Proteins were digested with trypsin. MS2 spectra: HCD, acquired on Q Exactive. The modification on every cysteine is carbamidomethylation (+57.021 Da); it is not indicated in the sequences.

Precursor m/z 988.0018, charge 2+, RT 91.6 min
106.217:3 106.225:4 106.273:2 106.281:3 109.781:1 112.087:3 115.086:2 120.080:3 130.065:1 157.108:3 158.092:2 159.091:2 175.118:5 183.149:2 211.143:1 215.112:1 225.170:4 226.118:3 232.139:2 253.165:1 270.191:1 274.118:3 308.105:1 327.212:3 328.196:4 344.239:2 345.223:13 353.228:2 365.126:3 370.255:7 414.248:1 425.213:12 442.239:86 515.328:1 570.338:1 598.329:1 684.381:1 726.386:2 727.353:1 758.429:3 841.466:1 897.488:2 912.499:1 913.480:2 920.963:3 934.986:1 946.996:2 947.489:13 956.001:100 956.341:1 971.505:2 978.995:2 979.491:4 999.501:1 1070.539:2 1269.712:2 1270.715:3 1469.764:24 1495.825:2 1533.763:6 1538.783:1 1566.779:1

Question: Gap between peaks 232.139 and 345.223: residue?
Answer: The gap comes to 113.084. The residue that fits is leucine or isoleucine (L/I), residue mass 113.084.

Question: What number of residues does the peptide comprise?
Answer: It has 18 residues.

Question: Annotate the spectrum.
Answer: 175.12 is y1, 232.14 is y2, 345.22 is y3, 515.33 is y5, 758.43 is y7, 1533.76 is y14, 270.19 is b2, 327.21 is b3, 442.24 is b4, 598.33 is b6, 726.39 is b7, 999.50 is b9, 1070.54 is b10, 157.11 is y1-H2O, 158.09 is y1-NH3, 215.11 is y2-NH3, 328.20 is y3-NH3, 684.38 is y6-NH3, 841.47 is y8-CH4SO, 912.50 is y9-CH4SO, 1469.76 is y14-CH4SO, 253.17 is b2-NH3, 425.21 is b4-NH3, 1566.78 is b15-CH4SO, 971.51 is a9, 956.00 is p-CH4SO^2, 979.00 is p-H2O^2, 979.49 is p-NH3^2, 112.09 is imm(R-NH3), 159.09 is imm(W)

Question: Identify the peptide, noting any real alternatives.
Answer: RLGN(+0.98)GVQCLAM(+15.99)GWGLLGR
ID confidence: 99%

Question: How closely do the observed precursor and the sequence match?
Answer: The theoretical m/z is 988.0037, which gives an error of -1.9 ppm.

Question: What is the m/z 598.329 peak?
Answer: The peak at m/z 598.329 is the ion b6, which here means the first 6 residues (RLGNGV), charge 1+.